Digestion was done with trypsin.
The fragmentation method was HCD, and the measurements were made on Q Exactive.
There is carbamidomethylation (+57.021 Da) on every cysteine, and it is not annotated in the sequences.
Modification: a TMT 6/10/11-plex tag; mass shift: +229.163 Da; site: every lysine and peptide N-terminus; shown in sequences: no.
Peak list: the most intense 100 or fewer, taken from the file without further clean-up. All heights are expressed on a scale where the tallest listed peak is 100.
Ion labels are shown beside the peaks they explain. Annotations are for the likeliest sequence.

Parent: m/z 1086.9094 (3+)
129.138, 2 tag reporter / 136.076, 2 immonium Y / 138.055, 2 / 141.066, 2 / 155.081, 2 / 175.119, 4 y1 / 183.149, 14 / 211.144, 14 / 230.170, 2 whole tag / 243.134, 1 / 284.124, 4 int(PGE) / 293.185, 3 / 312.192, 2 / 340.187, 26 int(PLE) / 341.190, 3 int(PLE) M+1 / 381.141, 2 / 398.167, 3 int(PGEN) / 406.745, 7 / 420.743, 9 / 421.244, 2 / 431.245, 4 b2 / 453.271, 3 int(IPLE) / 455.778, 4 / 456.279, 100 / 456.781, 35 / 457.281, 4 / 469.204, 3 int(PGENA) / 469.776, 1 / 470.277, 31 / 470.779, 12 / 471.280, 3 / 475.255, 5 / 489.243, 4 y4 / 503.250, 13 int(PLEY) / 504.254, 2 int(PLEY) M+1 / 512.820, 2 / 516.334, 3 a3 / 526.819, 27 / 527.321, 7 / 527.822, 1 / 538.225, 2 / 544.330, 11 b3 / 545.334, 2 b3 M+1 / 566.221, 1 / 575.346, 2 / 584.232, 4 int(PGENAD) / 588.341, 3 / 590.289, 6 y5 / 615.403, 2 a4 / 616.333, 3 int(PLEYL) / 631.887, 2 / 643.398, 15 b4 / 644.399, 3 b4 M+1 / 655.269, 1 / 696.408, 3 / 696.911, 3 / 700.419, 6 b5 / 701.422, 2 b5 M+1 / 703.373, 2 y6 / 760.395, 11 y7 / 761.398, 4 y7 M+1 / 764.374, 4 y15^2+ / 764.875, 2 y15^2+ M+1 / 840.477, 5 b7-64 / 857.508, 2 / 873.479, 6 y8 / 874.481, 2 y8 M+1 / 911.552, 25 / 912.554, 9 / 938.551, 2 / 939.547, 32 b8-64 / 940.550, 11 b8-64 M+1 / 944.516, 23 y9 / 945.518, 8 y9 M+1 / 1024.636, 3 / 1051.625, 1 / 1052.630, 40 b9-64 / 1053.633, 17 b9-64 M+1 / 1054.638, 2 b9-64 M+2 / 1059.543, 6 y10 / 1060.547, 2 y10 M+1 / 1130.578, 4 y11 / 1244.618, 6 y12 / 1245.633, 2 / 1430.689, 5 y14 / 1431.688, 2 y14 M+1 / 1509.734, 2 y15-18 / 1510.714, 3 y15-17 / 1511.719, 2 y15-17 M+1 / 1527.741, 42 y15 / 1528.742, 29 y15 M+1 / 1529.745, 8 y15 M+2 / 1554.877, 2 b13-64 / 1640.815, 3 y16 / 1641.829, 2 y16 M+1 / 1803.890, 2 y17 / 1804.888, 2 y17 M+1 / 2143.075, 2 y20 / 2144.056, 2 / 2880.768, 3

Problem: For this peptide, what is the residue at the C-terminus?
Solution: Residue: arginine (R).

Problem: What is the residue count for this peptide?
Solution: 29 residues in total.

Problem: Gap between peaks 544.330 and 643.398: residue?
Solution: The peaks are 99.068 apart, matching valine (V) with residue mass 99.068.

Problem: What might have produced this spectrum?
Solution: SNLVGM[+15.9949]GVIPLEYLPGENADALGLTGQER (prob. 0.90)

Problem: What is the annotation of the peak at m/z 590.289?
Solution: The peak at m/z 590.289 is the ion y5, which here means the last 5 residues (TGQER), charge 1+.

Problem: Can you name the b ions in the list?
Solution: b2, b3, b4 and b5.